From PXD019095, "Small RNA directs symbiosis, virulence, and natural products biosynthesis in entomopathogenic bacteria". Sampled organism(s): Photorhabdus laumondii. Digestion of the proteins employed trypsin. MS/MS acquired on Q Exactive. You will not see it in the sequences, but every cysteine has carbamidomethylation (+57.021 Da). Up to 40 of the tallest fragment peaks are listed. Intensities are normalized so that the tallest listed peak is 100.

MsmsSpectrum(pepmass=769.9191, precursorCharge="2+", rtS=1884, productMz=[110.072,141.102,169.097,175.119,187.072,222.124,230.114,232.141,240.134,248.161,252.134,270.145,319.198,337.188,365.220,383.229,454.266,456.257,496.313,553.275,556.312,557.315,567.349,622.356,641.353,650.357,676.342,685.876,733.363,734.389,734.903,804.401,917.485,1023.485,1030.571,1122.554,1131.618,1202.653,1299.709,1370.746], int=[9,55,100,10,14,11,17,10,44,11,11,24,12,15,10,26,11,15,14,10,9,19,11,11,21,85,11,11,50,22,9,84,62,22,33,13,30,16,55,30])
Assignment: APAPATLIAGGYHATK 0.99
Molecular formula: C70H111N19O20; Monoisotopic mass: 1537.8253 Da; Precursor error: -1.1 ppm; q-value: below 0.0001; Protein match: Iron-regulated protein (GPY51_00955, A0A6L9JE22); Residues: 236-251; Protein's organism: Photorhabdus laumondii; Measured neutral mass: 1537.824 Da; Stretches of unproven order: A1-P2, G11-Y12, T15-K16
Peak annotations:
| m/z | ion |
|---|---|
| 169.097 | b2 |
| 650.357 | y13^2 |
| 804.401 | y8 |
| 917.485 | y9 |
| 141.102 | a2 |
| 1299.709 | y13 |
| 733.363 | y7 |
| 240.134 | b3 |
| 1030.571 | y10 |
| 1131.618 | y11 |
| 1370.746 | y14 |
| 383.229 | internal-PATL |
| 270.145 | internal-PAT |
| 641.353 | y13-18^2 |
| 1202.653 | y12 |
| 456.257 | y4 |
| 337.188 | b4 |
| 496.313 | internal-PATLI |
| 319.198 | y3 |
| 252.134 | internal-PAT-18 |
| 248.161 | y2 |
| 222.124 | b3-18 |
| 622.356 | b7 |
| 567.349 | internal-PATLIA |
| 676.342 | y6 |
| 685.876 | y14^2 |
| 110.072 | imm(H) |